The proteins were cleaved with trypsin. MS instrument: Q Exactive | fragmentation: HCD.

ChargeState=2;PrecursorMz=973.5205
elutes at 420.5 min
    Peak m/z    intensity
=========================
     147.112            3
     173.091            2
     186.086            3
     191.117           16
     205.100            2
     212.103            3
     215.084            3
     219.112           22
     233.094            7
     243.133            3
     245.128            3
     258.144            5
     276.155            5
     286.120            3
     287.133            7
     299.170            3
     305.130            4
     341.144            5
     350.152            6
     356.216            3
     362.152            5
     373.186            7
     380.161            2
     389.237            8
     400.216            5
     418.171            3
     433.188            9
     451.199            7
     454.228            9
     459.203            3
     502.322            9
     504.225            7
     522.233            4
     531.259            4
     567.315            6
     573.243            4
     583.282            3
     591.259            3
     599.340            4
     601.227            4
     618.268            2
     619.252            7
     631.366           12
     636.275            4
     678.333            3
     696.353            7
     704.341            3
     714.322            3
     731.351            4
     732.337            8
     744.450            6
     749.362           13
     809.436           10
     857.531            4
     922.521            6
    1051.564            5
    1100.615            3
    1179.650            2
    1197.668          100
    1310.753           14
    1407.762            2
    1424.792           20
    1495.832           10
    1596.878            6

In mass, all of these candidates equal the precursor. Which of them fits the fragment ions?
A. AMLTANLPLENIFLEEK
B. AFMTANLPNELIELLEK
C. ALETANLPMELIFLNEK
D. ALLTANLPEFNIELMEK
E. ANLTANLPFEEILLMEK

B, namely AFMTANLPNELIELLEK. Matches among the b and y ions: 2 for A, 20 for B, 2 for C, 2 for D and 5 for E.

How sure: firm, 99%
Matched peaks: 1197.668 y10, 219.112 b2, 1424.792 y12, 191.117 a2, 1310.753 y11, 749.362 b7, 631.366 y5, 1495.832 y13, 454.228 int(LPNE), 433.188 b4-18, 502.322 y4, 389.237 y3, 732.337 b7-17, 451.199 b4, 233.094 int(MT), 696.353 int(PNELIE), 287.133 int(TAN), 504.225 b5-18, 619.252 b6-17, 350.152 b3, 567.315 int(PNELI), 1596.878 y14, 744.450 y6, 276.155 y2, 341.144 int(PNE), 400.216 int(TANL), 362.152 int(FMT-18), 258.144 y2-18, 636.275 b6, 731.351 b7-18, 522.233 b5, 599.340 y10^2+, 857.531 y7, 299.170 int(ANL), 215.084 int(MT-18), 418.171 int(MTAN), 1100.615 y9, 243.133 int(EL), 147.112 y1, 356.216 int(ELI), 212.103 int(PN), 186.086 int(AN), 1179.650 y10-18, 205.100 int(MT-28), 618.268 b6-18, 173.091 int(TA), 380.161 int(FMT), 1407.762 y12-17